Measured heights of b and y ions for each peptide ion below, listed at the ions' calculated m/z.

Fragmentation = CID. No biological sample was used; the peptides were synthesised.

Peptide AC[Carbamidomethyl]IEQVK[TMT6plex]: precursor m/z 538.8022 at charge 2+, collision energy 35
232.075	140	b(2)
345.159	140	b(3)
366.726	20	y(4)++
376.276	999	y(1)
423.268	90	y(5)++
474.202	240	b(4)
475.344	450	y(2)
503.284	60	y(6)++
602.260	210	b(5)
603.403	390	y(3)
701.329	589	b(6)
732.445	370	y(4)
845.529	200	y(5)

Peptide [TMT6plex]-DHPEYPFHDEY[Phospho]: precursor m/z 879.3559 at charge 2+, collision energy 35
345.197	410	b(1)
391.090	30	y(2)
436.211	20	b(5)++
482.256	420	b(2)
484.737	30	b(6)++
506.117	80	y(3)
558.272	40	b(7)++
579.309	30	b(3)
590.205	20	y(8)++
626.801	180	b(8)++
638.732	20	y(9)++
643.176	360	y(4)
684.315	849	b(9)++
707.261	50	y(10)++
708.351	480	b(4)
748.836	999	b(10)++
790.244	130	y(5)
871.415	569	b(5)
887.297	310	y(6)
968.468	50	b(6)
1050.360	330	y(7)
1115.536	440	b(7)
1179.403	50	y(8)
1252.595	210	b(8)
1276.456	340	y(9)
1367.622	90	b(9)
1413.515	210	y(10)

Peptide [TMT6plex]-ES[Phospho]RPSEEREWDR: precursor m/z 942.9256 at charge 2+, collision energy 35
290.146	60	y(2)
359.213	110	b(1)
476.225	80	y(3)
498.223	50	b(6)++
510.231	30	y(7)++
526.211	30	b(2)
553.747	50	y(8)++
562.745	40	b(7)++
602.273	210	y(9)++
605.268	40	y(4)
640.795	40	b(8)++
680.324	120	y(10)++
682.312	290	b(3)
705.317	110	b(9)++
761.369	150	y(5)
763.823	210	y(11)++
779.365	170	b(4)
798.356	120	b(10)++
855.870	509	b(11)++
866.397	80	b(5)
890.411	270	y(6)
995.440	120	b(6)
1019.454	10	y(7)
1106.486	50	y(8)
1124.482	130	b(7)
1203.539	90	y(9)
1280.583	40	b(8)
1359.640	20	y(10)
1409.626	70	b(9)
1526.638	70	y(11)
1595.705	70	b(10)
1710.732	999	b(11)

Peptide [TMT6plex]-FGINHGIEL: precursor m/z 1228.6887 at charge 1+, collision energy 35
377.239	30	b(1)
434.260	70	b(2)
547.344	150	b(3)
568.309	30	y(5)
661.387	430	b(4)
682.352	60	y(6)
795.436	20	y(7)
798.446	490	b(5)
852.457	160	y(8)
855.467	470	b(6)
968.552	739	b(7)
1097.594	999	b(8)

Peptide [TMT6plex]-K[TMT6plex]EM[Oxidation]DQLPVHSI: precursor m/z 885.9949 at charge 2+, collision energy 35
356.193	210	y(3)
552.314	421	y(5)
553.799	158	b(5)++
587.428	105	b(1)
610.341	368	b(6)++
658.868	158	b(7)++
665.398	105	y(6)
708.402	473	b(8)++
716.471	105	b(2)
776.932	999	b(9)++
793.457	158	y(7)
820.448	579	b(10)++
863.506	158	b(3)
978.533	526	b(4)
1106.592	105	b(5)
1219.676	736	b(6)
1415.797	315	b(8)

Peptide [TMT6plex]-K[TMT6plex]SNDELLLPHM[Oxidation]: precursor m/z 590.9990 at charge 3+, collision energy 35
303.112	49	y(2)
313.670	24	y(5)++
337.734	12	b(2)++
400.165	231	y(3)
452.269	256	b(4)++
513.249	24	y(4)
516.790	97	b(5)++
549.268	24	y(9)++
573.332	268	b(6)++
629.874	658	b(7)++
686.416	999	b(8)++
734.942	49	b(9)++
739.417	12	y(6)
803.472	122	b(10)++
868.460	24	y(7)

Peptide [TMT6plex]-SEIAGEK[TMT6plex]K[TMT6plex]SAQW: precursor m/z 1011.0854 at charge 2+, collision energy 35
446.245	50	b(2)
559.329	60	b(3)
587.348	60	b(7)++
603.374	30	y(6)++
630.366	40	b(4)
687.387	10	b(5)
696.406	20	y(8)++
731.925	20	y(9)++
765.977	90	b(8)++
788.467	50	y(10)++
809.493	50	b(9)++
816.430	50	b(6)
845.011	80	b(10)++
848.483	999	y(5)
852.988	20	y(11)++
909.040	270	b(11)++
1173.688	20	b(7)
1205.741	60	y(6)
1391.805	60	y(8)
1462.842	50	y(9)
1575.926	20	y(10)

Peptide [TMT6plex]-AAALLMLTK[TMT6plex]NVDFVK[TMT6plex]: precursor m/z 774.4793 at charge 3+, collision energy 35
301.207	72	b(1)
311.710	60	y(3)++
372.244	72	b(2)
376.276	674	y(1)
443.282	241	b(3)
475.344	96	y(2)
556.366	445	b(4)
622.413	554	y(3)
654.408	217	y(7)++
669.450	217	b(5)
686.444	169	b(9)++
704.932	169	y(8)++
737.440	289	y(4)
743.465	518	b(10)++
761.474	144	y(9)++
792.999	132	b(11)++
800.490	156	b(6)
826.994	132	y(10)++
836.508	84	y(5)
850.513	999	b(12)++
883.536	205	y(11)++
913.574	108	b(7)
924.047	217	b(13)++
940.078	193	y(12)++
950.551	144	y(6)
973.581	313	b(14)++
975.597	144	y(13)++
1011.115	193	y(14)++
1014.622	144	b(8)
1307.809	108	y(7)
1371.880	12	b(9)
1408.856	12	y(8)

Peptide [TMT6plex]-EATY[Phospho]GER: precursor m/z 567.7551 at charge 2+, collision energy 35
175.119	390	y(1)
302.610	40	y(4)++
304.162	180	y(2)
353.134	100	y(5)++
359.213	490	b(1)
361.183	100	y(3)
388.652	20	y(6)++
430.250	180	b(2)
531.298	460	b(3)
604.213	140	y(4)
705.260	200	y(5)
774.327	240	b(4)
776.297	619	y(6)
831.349	210	b(5)
960.391	999	b(6)

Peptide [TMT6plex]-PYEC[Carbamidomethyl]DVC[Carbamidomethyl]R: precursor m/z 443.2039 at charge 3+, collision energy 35
168.078	10	y(2)++
175.119	280	y(1)
275.126	20	y(4)++
327.223	20	b(1)
335.150	579	y(2)
355.141	160	y(5)++
419.663	190	y(6)++
490.286	999	b(2)
501.194	20	y(7)++
549.245	999	y(4)
619.329	210	b(3)
709.276	589	y(5)
838.318	320	y(6)
894.386	10	b(5)

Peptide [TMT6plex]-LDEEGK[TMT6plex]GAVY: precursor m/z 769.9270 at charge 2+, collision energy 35
343.254	60	b(1)
458.281	370	b(2)
565.827	160	b(6)++
587.324	150	b(3)
594.337	170	b(7)++
629.856	999	b(8)++
679.390	999	b(9)++
716.366	210	b(4)
773.388	10	b(5)
823.488	210	y(6)
952.530	140	y(7)
1081.573	310	y(8)
1196.600	120	y(9)

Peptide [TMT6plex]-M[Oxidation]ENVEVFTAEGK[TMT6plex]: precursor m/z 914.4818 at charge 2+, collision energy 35
376.276	310	y(1)
377.206	150	b(1)
433.297	979	y(2)
441.250	10	y(6)++
506.248	230	b(2)
555.306	10	y(8)++
562.340	320	y(3)
620.291	110	b(3)
633.377	480	y(4)
661.861	20	y(10)++
719.360	420	b(4)
726.383	10	y(11)++
734.425	569	y(5)
848.402	490	b(5)
881.493	999	y(6)
947.471	310	b(6)
980.561	569	y(7)
1094.539	180	b(7)
1109.604	539	y(8)
1195.587	90	b(8)
1208.672	190	y(9)
1266.624	80	b(9)
1322.715	310	y(10)
1395.666	220	b(10)
1451.758	160	y(11)
1452.688	200	b(11)

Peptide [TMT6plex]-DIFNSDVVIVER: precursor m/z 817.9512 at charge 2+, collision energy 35
304.162	30	y(2)
345.197	470	b(1)
403.230	80	y(3)
458.281	280	b(2)
458.759	60	y(8)++
515.780	20	y(9)++
516.314	90	y(4)
589.314	30	y(10)++
605.350	200	b(3)
615.382	90	y(5)
645.856	20	y(11)++
714.451	939	y(6)
719.393	190	b(4)
806.425	80	b(5)
829.478	90	y(7)
916.510	210	y(8)
921.452	999	b(6)
1020.520	290	b(7)
1030.553	280	y(9)
1119.588	400	b(8)
1177.621	450	y(10)
1232.672	250	b(9)
1290.705	280	y(11)
1331.741	100	b(10)
1460.783	270	b(11)

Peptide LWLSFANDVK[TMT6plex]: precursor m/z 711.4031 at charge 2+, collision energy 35
300.171	230	b(2)
376.276	999	y(1)
388.229	60	y(5)++
413.255	50	b(3)
461.763	20	y(6)++
475.344	440	y(2)
500.287	160	b(4)
505.279	60	y(7)++
561.821	210	y(8)++
590.371	170	y(3)
647.355	350	b(5)
654.861	170	y(9)++
704.414	340	y(4)
775.451	440	y(5)
832.435	190	b(7)
922.520	250	y(6)
947.462	170	b(8)
1009.552	370	y(7)
1046.531	260	b(9)
1122.636	260	y(8)